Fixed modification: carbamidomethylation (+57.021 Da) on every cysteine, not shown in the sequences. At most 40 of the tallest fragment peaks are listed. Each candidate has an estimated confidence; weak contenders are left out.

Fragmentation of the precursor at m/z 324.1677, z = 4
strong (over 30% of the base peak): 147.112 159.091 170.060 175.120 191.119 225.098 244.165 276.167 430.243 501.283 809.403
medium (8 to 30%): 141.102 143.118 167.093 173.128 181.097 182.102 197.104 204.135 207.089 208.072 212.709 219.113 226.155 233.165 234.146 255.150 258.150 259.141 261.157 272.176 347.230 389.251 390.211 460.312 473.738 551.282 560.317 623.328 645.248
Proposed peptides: {"FLSHWD(-18.01)HITR": 0.85, "none of these": 0.15}
Modifications: dehydration on D6
Matched intensity: 30%
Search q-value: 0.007
Protein: Enoyl-CoA hydratase, mitochondrial (Echs1, P14604)
Location: 116-125
Labelled peaks: {"y1": 175.120, "y2": 276.167, "y3": 389.251, "y5": 623.328, "y6": 809.403, "y7²⁺": 473.738, "b2": 261.157, "y2-NH3": 259.141, "a2": 233.165, "immonium W": 159.091}

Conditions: The analysed material came from Rattus norvegicus. Recorded for this sample: strain: Sprague-Dawley; material: liver; treatment: disulfiram; dose: 100 mg/kg body weight; medium: standard diet; time: 12 weeks. Proteins were proteolysed with trypsin. Instrument used: Q Exactive. Fragmentation used: HCD.